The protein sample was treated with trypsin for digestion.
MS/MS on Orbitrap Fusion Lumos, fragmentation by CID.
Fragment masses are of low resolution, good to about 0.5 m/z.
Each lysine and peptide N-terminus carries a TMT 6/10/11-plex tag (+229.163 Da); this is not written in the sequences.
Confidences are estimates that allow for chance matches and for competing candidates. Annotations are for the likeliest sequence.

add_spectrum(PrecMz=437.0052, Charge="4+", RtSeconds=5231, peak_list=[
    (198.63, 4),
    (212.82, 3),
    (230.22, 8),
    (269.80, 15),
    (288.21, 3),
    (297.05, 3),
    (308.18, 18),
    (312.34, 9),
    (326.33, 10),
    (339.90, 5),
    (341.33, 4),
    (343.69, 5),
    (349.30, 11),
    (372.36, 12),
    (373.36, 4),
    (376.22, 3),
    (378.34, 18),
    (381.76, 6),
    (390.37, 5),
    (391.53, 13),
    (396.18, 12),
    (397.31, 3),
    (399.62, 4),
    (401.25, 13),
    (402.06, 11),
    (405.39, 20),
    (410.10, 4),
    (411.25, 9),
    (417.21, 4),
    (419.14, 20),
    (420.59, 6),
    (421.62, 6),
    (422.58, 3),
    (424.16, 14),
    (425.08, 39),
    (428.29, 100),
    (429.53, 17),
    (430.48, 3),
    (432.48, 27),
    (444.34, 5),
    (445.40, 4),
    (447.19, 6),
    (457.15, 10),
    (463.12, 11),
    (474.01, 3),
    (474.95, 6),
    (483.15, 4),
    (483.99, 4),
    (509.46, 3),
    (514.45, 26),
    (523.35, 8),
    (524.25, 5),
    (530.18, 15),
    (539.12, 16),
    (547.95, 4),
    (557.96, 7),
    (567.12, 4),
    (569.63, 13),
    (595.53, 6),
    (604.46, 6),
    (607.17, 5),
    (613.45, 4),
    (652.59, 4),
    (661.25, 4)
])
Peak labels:
y2+	288.21
y3+	401.25
y5+	613.45
y7++	419.14
b2+	424.16
b3++	269.80
b4++	326.33
b8+++	378.34
a2+	396.18
y4+ or b7-H2O++	514.45
prec-H2O++++	432.48
Best match: GHNLQEHSVILIR
Estimated probability: 99%
Also possible: n/a
PTMs: only the fixed ones
Matched intensity: 25%
Bond coverage: 7 of 12
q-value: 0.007
Measured neutral mass: 1743.992 Da
Residues the ladder does not order: G1-H2, Q5-E6, H7-S8, V9-I10, I12-R13